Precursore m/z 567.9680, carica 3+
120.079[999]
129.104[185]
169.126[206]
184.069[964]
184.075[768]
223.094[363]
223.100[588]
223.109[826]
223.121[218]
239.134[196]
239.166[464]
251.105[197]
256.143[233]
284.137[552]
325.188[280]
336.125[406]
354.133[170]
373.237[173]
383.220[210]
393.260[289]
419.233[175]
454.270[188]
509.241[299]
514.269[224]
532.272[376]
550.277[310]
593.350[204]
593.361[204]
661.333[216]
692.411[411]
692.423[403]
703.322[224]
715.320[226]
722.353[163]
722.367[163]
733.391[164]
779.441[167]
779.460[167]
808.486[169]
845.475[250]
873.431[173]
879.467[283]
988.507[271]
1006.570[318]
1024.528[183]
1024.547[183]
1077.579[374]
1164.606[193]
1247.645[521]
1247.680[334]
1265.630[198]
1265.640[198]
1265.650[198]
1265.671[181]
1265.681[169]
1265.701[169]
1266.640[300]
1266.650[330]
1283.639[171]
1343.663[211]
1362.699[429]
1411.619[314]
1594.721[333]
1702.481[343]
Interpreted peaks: 223.109 [y2] | 419.233 [y4] | 593.350 [b5] | 692.411 [b6] | 779.441 [b7] | 1024.547 [b10] | 1283.639 [b13] | 1077.579 [b11-18] | 1164.606 [b12-18] | 1265.650 [b13-18] | 1362.699 [b14-18] | 120.079 [imm F]
Sequences that fit:
1) VPIPWVSGTSASTPVFG: 0.90
Monoisotopic mass: 1700.8774 Da
Precursor error: +2.8 ppm
Protein match: Tripeptidyl-peptidase 1 (TPP1, O14773)
Order taken from the database: V1-W5, G8-S10, A11-T13, P14-V15, F16-G17

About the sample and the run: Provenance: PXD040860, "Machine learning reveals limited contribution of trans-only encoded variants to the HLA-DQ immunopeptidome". Organism of origin: Homo sapiens. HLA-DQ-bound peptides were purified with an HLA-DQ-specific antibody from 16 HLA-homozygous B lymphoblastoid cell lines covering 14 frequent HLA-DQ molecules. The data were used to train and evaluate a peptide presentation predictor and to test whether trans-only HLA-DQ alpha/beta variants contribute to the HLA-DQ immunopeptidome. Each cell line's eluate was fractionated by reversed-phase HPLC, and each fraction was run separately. Sample conditions: run type: fraction series; strain: IHW09043; material: HLA-homozygous B lymphoblastoid cells; medium: RPMI with 15% fetal bovine serum and sodium pyruvate; extract: HLA-DQ-bound peptides (SPVL3 antibody affinity eluate); fraction: RP-HPLC fraction 26. No protease step here; the peptides were measured undigested. These spectra were measured on TripleTOF 5600.